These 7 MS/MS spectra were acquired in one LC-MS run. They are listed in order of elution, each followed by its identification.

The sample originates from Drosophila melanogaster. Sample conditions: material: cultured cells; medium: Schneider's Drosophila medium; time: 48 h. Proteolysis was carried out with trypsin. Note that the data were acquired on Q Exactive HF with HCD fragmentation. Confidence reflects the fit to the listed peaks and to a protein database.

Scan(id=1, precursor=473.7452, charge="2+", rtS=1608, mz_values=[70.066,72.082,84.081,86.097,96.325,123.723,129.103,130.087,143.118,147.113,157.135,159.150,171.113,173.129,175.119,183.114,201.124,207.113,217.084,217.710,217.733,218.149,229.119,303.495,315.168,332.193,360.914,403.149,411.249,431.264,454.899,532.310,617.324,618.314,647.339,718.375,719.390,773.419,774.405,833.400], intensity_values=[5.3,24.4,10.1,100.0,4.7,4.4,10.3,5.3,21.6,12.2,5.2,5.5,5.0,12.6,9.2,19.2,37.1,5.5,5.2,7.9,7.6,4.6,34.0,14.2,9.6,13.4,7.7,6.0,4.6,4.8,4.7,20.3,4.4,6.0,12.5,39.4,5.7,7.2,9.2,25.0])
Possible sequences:
1) LDADTVNAK 99%
Error: -0.9 ppm
Organism: Drosophila melanogaster
Fragment assignments: V immonium = 72.082, K-NH3 immonium = 84.081, L/I immonium = 86.097, y_1-H2O = 129.103, y_1-NH3 = 130.087, y_1 = 147.113, a_2 = 201.124, internal DT = 217.084, y_2 = 218.149, b_2 = 229.119, y_3-NH3 = 315.168, y_3 = 332.193, internal DADT = 403.149, y_4 = 431.264, y_5 = 532.310, y_6 = 647.339, y_7 = 718.375, y_8 = 833.400

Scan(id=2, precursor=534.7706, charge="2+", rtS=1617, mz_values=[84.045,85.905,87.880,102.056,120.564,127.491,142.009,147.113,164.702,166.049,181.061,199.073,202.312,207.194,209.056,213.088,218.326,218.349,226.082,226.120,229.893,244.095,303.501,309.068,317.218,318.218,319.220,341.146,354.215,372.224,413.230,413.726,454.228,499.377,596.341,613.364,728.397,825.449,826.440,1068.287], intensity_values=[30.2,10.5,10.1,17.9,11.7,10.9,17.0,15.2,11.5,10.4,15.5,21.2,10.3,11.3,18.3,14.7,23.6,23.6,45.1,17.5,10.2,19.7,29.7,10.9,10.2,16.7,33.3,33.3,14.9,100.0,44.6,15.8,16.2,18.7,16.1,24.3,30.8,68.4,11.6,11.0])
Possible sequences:
1) ENPDQLPQK 99%
Error: +1.8 ppm
Organism: Drosophila melanogaster
Fragment assignments: E-H2O immonium = 84.045, a_1 = 102.056, y_1 = 147.113, internal PD = 213.088, b_2-H2O = 226.082, internal PQ = 226.120, b_2 = 244.095, b_3 = 341.146, y_3-H2O = 354.215, y_3 = 372.224, y_7²⁺ = 413.230, internal PDQL = 454.228, y_5-NH3 = 596.341, y_5 = 613.364, y_6 = 728.397, y_7 = 825.449

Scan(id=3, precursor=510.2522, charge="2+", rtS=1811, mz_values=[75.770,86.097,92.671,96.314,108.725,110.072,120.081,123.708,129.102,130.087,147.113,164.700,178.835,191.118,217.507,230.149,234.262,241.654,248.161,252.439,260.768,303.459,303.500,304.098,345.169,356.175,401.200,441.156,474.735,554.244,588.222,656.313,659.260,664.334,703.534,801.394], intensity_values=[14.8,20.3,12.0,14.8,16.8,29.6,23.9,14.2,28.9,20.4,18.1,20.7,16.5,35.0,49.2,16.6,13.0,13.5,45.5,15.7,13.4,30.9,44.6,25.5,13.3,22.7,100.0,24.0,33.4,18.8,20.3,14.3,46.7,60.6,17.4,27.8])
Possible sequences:
1) AFHC[+58.0055]AAITK 90%
Organism: Drosophila melanogaster
Fragment assignments: L/I immonium = 86.097, H immonium = 110.072, F immonium = 120.081, y_1-H2O = 129.102, y_1-NH3 = 130.087, y_1 = 147.113, a_2 = 191.118, y_2-H2O = 230.149, y_2 = 248.161, internal C[+58.0055]AA = 304.098, b_3 = 356.175, y_7²⁺ = 401.200, internal HC[+58.0055]AA = 441.156, y_8²⁺ = 474.735, b_5 = 588.222, b_6 = 659.260, y_6 = 664.334, y_7 = 801.394

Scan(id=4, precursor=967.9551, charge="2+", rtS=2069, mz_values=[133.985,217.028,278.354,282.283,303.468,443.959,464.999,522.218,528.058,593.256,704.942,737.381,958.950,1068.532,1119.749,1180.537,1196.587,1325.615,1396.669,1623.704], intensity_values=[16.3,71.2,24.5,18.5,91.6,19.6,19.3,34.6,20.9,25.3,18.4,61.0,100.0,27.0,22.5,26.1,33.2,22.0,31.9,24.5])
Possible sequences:
1) QPSPEAEQTTEPASSTFK 90%
Error: +2.7 ppm
Organism: Drosophila melanogaster
Fragment assignments: b_5-NH3 = 522.218, b_6-NH3 = 593.256, y_7 = 737.381, prec-H2O²⁺ = 958.950, y_10 = 1068.532, b_11-H2O = 1180.537, y_11 = 1196.587, y_12 = 1325.615, y_13 = 1396.669, b_16-H2O = 1623.704

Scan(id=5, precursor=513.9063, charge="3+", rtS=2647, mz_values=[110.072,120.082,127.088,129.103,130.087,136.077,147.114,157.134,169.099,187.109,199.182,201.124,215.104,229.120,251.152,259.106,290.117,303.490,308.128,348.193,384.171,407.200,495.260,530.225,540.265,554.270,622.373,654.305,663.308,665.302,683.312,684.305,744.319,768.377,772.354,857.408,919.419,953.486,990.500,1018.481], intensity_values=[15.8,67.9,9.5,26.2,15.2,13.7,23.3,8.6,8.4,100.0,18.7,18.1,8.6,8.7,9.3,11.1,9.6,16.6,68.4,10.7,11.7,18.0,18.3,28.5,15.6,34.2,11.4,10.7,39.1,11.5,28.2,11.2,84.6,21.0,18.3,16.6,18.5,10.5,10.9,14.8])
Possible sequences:
1) DVEREDIEFVC[+58.0055]K 90%
Organism: Drosophila melanogaster
Fragment assignments: F immonium = 120.082, y_1-H2O = 129.103, y_1-NH3 = 130.087, y_1 = 147.114, a_2 = 187.109, internal VE-CO = 201.124, b_2 = 215.104, internal VE = 229.120, y_2-H2O = 290.117, y_2 = 308.128, y_3 = 407.200, internal ERED = 530.225, y_4 = 554.270, y_10-H2O²⁺ = 654.305, y_10²⁺ = 663.308, y_5-H2O = 665.302, y_5 = 683.312, b_6 = 744.319, b_7 = 857.408

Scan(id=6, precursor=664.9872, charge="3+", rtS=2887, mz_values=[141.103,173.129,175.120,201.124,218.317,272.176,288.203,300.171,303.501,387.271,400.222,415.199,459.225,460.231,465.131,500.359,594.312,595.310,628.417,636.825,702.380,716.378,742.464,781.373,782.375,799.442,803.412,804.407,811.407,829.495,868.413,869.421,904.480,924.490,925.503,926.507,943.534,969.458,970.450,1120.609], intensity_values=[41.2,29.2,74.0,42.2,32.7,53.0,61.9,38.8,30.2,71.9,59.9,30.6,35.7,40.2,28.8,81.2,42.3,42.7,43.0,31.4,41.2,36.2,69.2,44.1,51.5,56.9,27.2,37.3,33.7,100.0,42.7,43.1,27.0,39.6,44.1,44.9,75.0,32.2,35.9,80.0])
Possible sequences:
1) IWDM(+15.99)SDANTNSNQLVLR 99%
Error: +1.3 ppm
Organism: Drosophila melanogaster
Fragment assignments: y_1 = 175.120, a_2 = 272.176, y_2 = 288.203, b_2 = 300.171, y_3 = 387.271, b_3 = 415.199, internal DM(+15.99)SD = 465.131, y_4 = 500.359, y_5 = 628.417, y_6 = 742.464, y_14-NH3²⁺ = 781.373, y_7 = 829.495, y_8-NH3 = 926.507, y_8 = 943.534

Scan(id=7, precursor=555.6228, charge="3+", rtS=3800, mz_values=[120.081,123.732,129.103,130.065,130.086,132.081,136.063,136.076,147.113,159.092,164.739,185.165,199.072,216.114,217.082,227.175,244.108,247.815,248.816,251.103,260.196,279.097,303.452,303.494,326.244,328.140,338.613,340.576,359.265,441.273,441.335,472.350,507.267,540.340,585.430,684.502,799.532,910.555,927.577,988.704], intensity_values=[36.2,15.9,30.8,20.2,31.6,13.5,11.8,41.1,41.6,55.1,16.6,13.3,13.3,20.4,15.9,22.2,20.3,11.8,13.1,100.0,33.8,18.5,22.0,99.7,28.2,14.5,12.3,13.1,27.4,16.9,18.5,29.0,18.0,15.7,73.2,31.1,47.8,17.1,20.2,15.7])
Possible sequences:
1) DYGWSEQDVLLVIK 99%
Error: +0.5 ppm
Organism: Drosophila melanogaster
Fragment assignments: y_1-H2O = 129.103, y_1-NH3 = 130.086, Y immonium = 136.076, y_1 = 147.113, W immonium = 159.092, internal SE-H2O = 199.072, internal GW-CO = 216.114, internal SE = 217.082, internal LL = 227.175, internal GW = 244.108, a_2 = 251.103, y_2 = 260.196, b_2 = 279.097, internal VLL = 326.244, y_3 = 359.265, internal DVLL = 441.273, y_4 = 472.350, y_5 = 585.430, y_6 = 684.502, y_7 = 799.532, y_8-NH3 = 910.555